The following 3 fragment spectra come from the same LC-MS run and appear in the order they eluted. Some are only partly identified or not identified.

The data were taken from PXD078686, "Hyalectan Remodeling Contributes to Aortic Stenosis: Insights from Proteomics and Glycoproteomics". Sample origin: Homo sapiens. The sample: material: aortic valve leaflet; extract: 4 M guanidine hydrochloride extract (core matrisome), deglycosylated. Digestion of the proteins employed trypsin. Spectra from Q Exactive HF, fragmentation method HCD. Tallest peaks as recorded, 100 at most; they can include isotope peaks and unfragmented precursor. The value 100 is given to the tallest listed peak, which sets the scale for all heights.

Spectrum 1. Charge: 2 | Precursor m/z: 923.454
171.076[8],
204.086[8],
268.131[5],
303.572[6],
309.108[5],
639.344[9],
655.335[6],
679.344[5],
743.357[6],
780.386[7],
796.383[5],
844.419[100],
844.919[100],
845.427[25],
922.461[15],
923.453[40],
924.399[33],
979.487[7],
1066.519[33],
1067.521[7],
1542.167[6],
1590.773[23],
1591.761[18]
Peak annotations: y7 639.344; y11 979.487; y12 1066.519; y18 1590.773; y19^2 844.419; b9 780.386; y8-NH3 679.344; precursor^2 923.453; internal P(ox)G 171.076; internal GPP(ox) 268.131; y19^2 M+1 844.919; y19^2 M+2 845.427; y12 M+1 1067.521
Peptide: TGPP(ox)GPSGISGP(ox)P(ox)GPP(ox)GPAGK, probability 15%; else TGPP(ox)GPSGISGPP(ox)GP(ox)P(ox)GPAGK, probability 5%; else TGPP(ox)GPSGISGPP(ox)GPP(ox)GP(ox)AGK, probability 5%; else something unlisted, probability 75%
The doubt is over which residue is modified.

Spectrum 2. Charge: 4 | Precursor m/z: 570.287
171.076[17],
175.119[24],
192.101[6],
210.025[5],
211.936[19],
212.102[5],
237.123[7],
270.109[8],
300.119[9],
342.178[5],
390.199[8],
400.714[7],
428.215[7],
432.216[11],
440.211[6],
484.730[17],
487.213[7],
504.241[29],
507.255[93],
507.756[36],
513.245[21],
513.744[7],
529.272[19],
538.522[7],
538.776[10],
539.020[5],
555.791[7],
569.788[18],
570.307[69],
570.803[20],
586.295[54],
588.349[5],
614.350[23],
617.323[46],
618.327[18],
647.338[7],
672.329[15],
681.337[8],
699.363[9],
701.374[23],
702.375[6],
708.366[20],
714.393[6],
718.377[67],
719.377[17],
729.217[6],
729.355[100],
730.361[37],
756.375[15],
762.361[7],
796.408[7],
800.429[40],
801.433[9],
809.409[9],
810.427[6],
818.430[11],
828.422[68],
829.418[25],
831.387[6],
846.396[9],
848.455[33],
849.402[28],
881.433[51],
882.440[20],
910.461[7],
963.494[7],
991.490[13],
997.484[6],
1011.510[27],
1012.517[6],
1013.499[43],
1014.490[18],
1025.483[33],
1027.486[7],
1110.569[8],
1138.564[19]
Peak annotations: y1 175.119; y4 432.216; y5 529.272; y6 586.295; y7 714.393; y10 1013.499; y10^2 507.255; b8 756.375; b9-H2O 809.409; b11-H2O 963.494; b15-NH3^2 681.337; internal P(ox)GE 300.119; internal P(ox)GEK 428.215; y10^2 M+1 507.756
Peptide: GAP(ox)GFRGPAGPNGIP(ox)GEKGPAGER, probability 35%; else something unlisted, probability 65%

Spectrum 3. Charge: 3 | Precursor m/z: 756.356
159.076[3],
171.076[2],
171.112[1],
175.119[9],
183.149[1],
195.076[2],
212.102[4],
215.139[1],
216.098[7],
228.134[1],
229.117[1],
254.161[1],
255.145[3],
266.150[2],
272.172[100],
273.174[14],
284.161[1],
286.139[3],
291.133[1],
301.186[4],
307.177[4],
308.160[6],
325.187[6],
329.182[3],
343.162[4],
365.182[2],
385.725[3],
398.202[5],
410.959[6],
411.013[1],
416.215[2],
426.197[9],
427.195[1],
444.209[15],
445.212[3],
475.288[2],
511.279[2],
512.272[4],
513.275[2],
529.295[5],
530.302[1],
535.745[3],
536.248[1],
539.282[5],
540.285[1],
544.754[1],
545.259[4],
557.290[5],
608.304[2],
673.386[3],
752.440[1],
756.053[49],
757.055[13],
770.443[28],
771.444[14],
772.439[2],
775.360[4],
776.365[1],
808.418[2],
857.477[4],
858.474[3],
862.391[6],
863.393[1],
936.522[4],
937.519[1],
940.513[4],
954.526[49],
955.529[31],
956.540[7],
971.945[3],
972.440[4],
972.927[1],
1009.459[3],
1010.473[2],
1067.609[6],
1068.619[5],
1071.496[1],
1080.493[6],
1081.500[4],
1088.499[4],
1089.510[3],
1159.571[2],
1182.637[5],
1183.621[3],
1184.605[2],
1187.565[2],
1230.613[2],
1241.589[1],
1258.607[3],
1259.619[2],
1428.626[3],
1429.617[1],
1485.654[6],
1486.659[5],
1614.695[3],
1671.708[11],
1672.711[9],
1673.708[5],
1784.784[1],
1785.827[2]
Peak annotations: y1 175.119; y2 272.172; y7 775.360; y8 862.391; y9 1009.459; y10 1080.493; y19^2 971.945; b2 212.102; b3 325.187; b11 1088.499; b12 1187.565; b13 1258.607; y2-H2O 254.161; y2-NH3 255.145; b2-NH3 195.076; b3-H2O 307.177; b3-NH3 308.160; b4-NH3 365.182; b13-NH3 1241.589; a12 1159.571; a13 1230.613; internal SA 159.076; internal LG 171.112; internal NT 216.098; internal PVS-H2O 266.150; internal PVS 284.161; internal PVSN 398.202; y2 M+1 273.174; y7 M+1 776.365; y8 M+1 863.393; y19^2 M+1 972.440; y10 M+1 1081.500; b11 M+1 1089.510; b13 M+1 1259.619
Peptide: NPLGEGPVSNTVAFSTESADPR plus a sodium ion in place of a proton (+21.982 Da), site not determined, probability 90%
Protein match: Target of Nesh-SH3 (ABI3BP, Q7Z7G0)
Species: Homo sapiens